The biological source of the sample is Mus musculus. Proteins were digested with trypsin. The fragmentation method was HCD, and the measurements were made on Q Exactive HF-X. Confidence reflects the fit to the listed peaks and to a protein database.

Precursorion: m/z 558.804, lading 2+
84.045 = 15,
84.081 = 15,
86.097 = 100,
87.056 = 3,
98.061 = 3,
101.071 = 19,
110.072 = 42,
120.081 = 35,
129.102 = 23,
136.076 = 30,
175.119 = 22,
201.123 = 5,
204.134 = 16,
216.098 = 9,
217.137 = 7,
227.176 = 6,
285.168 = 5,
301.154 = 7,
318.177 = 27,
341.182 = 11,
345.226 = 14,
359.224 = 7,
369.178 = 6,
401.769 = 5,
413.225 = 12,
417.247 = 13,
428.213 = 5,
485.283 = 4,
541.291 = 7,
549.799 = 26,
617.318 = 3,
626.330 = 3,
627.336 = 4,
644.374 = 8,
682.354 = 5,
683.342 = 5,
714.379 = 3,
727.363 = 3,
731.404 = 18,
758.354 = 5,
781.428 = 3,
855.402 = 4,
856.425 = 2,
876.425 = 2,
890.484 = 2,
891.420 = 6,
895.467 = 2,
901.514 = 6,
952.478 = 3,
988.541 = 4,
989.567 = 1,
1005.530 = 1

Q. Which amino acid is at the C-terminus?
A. That is lysine (K).

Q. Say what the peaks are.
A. 204.13 -> y2 +GK | 318.18 -> y3 +N | 417.25 -> y4 +V | 644.37 -> y6 +NL | 731.40 -> y7 +S | 901.51 -> y9 +GL | 988.54 -> y10 +S | 216.10 -> b2 +QS | 129.10 -> y1-H2O | 301.15 -> y3-NH3 | 714.38 -> y7-NH3 | 369.18 -> b4-NH3 | 682.35 -> b7-H2O | 683.34 -> b7-NH3 | 781.43 -> b8-H2O | 895.47 -> b9-H2O | 952.48 -> b10-H2O | 101.07 -> a1 | 549.80 -> precursor-H2O^2 | 201.12 -> LS internal | 84.05 -> imm. Q-NH3 | 84.08 -> imm. K-NH3 | 86.10 -> imm. L/I | 87.06 -> imm. N

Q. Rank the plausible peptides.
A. QSGLSNLVNGK, probability 0.99

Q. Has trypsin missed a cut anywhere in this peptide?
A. Zero missed sites.

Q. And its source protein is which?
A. E3 ubiquitin-protein ligase TRIM33 (Trim33, Q99PP7), residues 866 to 876.

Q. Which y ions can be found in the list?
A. y2, y3, y4, y6, y7, y9 and y10.

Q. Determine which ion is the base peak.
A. m/z 86.097 is identified as imm. L/I, representing the immonium ion of leucine or isoleucine.